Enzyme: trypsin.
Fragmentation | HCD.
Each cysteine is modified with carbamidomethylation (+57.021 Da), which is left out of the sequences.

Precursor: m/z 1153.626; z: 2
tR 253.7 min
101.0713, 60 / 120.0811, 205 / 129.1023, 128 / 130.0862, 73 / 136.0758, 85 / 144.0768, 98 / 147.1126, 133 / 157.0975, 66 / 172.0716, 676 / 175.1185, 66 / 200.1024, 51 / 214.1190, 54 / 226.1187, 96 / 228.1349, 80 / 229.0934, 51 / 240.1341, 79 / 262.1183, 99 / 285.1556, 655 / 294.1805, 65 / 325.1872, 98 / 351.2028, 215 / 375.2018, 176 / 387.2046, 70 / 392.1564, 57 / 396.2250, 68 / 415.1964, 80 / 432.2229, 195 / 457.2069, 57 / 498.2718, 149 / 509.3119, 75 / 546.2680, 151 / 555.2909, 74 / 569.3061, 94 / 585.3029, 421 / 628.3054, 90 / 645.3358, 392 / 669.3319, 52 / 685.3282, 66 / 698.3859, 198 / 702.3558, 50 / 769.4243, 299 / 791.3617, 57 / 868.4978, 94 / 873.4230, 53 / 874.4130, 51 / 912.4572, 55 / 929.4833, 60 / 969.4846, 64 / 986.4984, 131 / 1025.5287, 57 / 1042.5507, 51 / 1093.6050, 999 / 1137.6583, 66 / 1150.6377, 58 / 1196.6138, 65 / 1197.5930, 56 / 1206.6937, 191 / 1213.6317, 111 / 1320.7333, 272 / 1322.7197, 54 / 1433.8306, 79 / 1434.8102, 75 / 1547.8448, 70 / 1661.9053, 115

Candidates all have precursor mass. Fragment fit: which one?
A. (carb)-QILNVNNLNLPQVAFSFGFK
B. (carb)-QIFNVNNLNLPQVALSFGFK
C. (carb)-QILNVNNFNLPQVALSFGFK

(carb)-QIFNVNNLNLPQVALSFGFK (B). Matched b and y ions per candidate: 7 for A, 22 for B and 15 for C.

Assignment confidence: confident
Assigned peaks: Q immonium at 101.0713; F immonium at 120.0811; y1-H2O at 129.1023; y1-NH3 at 130.0862; a1 at 144.0768; y1 at 147.1126; b1 at 172.0716; internal NV at 214.1190; internal PQ at 226.1187; internal NL at 228.1349; internal NN at 229.0934; internal FN at 262.1183; b2 at 285.1556; y2 at 294.1805; internal NLP at 325.1872; y3 at 351.2028; internal IFN at 375.2018; internal PQVA at 396.2250; b3-NH3 at 415.1964; b3 at 432.2229; y4 at 498.2718; internal PQVAL at 509.3119; b4 at 546.2680; y5 at 585.3029; b5-NH3 at 628.3054; b5 at 645.3358; y6 at 698.3859; y7 at 769.4243; y8 at 868.4978; b7 at 873.4230; b8-NH3 at 969.4846; b8 at 986.4984; y10 at 1093.6050; b10-NH3 at 1196.6138; y11 at 1206.6937; b10 at 1213.6317; y12 at 1320.7333; y13 at 1433.8306; y14 at 1547.8448; y15 at 1661.9053